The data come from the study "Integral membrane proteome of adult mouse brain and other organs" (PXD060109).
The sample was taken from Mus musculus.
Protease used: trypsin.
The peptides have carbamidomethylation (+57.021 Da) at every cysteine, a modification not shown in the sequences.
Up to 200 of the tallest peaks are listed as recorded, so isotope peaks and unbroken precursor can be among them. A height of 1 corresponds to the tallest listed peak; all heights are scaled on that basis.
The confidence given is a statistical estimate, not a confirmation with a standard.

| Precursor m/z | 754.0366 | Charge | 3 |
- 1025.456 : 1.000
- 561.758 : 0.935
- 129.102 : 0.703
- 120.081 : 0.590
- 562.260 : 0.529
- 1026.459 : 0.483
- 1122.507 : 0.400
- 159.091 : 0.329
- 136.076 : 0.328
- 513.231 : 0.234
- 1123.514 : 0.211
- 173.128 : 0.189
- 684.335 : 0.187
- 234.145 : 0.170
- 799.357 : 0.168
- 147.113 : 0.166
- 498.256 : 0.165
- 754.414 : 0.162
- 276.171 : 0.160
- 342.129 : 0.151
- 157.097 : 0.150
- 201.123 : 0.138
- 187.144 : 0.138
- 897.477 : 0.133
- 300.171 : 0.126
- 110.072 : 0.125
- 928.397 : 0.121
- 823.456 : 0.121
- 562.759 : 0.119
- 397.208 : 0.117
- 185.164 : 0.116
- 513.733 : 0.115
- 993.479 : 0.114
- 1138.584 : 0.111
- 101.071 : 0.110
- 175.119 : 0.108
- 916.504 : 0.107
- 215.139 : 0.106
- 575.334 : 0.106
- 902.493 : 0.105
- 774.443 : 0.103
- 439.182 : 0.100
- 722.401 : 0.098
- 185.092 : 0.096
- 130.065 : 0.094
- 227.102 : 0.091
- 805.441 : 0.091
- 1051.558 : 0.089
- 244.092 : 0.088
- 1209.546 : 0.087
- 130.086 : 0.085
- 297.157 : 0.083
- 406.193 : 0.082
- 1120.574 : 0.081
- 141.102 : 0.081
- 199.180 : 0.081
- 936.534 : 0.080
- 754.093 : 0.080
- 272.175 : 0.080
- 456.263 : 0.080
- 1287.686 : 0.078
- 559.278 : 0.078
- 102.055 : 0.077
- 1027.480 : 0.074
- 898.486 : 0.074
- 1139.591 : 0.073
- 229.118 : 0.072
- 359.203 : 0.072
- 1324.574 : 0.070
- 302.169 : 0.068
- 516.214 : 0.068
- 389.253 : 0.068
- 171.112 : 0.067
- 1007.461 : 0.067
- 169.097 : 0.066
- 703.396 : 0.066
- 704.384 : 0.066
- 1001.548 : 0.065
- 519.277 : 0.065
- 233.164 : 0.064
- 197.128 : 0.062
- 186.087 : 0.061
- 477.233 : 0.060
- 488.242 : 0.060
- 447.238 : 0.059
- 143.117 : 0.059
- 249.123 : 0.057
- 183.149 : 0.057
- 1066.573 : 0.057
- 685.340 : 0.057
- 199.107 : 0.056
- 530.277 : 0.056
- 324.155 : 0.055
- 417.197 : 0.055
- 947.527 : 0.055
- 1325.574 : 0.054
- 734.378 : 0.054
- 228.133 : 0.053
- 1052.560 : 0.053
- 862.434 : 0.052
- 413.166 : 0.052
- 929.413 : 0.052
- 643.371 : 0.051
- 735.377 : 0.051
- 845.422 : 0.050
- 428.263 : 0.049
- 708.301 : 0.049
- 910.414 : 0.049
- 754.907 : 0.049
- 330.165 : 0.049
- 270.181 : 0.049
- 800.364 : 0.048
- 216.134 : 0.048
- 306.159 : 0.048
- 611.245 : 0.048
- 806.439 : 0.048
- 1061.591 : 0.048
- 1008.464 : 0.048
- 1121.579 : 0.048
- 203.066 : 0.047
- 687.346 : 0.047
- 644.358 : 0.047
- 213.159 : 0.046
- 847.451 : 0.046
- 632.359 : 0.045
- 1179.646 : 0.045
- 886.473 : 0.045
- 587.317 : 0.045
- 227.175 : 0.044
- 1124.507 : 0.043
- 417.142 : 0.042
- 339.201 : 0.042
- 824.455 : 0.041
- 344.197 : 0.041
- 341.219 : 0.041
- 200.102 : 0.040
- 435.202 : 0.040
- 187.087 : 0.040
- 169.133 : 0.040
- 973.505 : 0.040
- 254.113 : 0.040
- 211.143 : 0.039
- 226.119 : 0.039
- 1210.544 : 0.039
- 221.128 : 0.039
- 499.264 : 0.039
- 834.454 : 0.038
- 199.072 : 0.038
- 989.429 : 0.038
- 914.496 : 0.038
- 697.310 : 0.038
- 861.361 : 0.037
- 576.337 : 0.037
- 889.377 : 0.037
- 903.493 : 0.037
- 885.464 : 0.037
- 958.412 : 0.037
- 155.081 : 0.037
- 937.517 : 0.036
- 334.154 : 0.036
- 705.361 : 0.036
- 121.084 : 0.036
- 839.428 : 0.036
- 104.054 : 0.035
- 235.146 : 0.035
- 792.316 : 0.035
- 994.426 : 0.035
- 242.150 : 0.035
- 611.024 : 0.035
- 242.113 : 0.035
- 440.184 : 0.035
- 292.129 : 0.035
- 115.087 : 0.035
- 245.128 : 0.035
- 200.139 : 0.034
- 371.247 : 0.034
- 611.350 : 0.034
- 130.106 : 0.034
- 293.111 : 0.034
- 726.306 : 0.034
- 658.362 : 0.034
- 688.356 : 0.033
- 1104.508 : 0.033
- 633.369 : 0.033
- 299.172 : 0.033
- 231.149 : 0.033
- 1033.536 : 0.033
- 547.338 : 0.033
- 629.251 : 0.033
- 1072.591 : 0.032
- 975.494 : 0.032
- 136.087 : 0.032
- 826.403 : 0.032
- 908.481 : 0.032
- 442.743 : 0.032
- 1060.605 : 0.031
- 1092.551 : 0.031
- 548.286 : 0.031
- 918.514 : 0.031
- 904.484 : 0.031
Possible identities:
- FKLWFTLDSPPEDWTYSK - confident, 99%
Formula: C110H150N22O30 | Calculated mass: 2259.0888 Da | Mass error: -0.4 ppm | Explained intensity: 63% | Bonds covered: 16 of 17 | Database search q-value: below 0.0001 | Protein match: NADH-cytochrome b5 reductase 1 (Cyb5r1, Q9DB73) | Location: 237-254 | Species: Mus musculus | Precursor neutral mass: 2259.088 Da
Peak assignments:
102.055	E immonium
120.081	F immonium
121.084	F immonium isotope
129.102	y1-H2O
130.086	y1-NH3
130.106	y1-H2O isotope
136.076	Y immonium
147.113	y1
157.097	int SP-CO
159.091	W immonium
185.092	int SP
187.144	int TL-CO
197.128	int TL-H2O
199.107	y3^2
203.066	int DS
215.139	int TL
216.134	y2-H2O
221.128	int FT-CO
227.102	int PE
229.118	int LD
234.145	y2
235.146	y2 isotope
249.123	int FT
272.175	int LW-CO
276.171	b2
300.171	int LW
324.155	int PPE
330.165	int TLD
334.154	y5-NH3^2
342.129	int PED
371.247	b3-H2O
389.253	b3
397.208	y3
417.197	int TLDS
428.263	int KLW
435.202	int WFT
439.182	int PPED
440.184	int PPED isotope
447.238	int LWF
477.233	int FTLD
498.256	y4
499.264	y4 isotope
513.231	y8^2
513.733	y8^2 isotope
547.338	a4
548.286	int LWFT
561.758	y9^2
562.260	y9^2 isotope
562.759	y9^2 2nd isotope
575.334	b4
576.337	b4 isotope
629.251	int PEDWT
684.335	y5
685.340	y5 isotope
704.384	b5-H2O
722.401	b5
726.306	int PPEDWT
792.316	int PEDWTY
799.357	y6
800.364	y6 isotope
805.441	b6-H2O
806.439	b6-H2O isotope
823.456	b6
824.455	b6 isotope
918.514	b7-H2O
928.397	y7
936.534	b7
1025.456	y8
1026.459	y8 isotope
1051.558	b8
1052.560	b8 isotope
1104.508	y9-H2O
1120.574	b9-H2O
1121.579	b9-H2O isotope
1122.507	y9
1123.514	y9 isotope
1124.507	y9 2nd isotope
1138.584	b9
1139.591	b9 isotope
1209.546	y10
1210.544	y10 isotope
1324.574	y11
1325.574	y11 isotope
Probable co-eluting peptide: SINPDEAVAYGAAVQAAILSGDK, 3+, precursor 754.05. Ions: b2 201.123, y4 406.193, y5 519.277, y6 632.359, y7 703.396, y9 902.493, y11 1072.591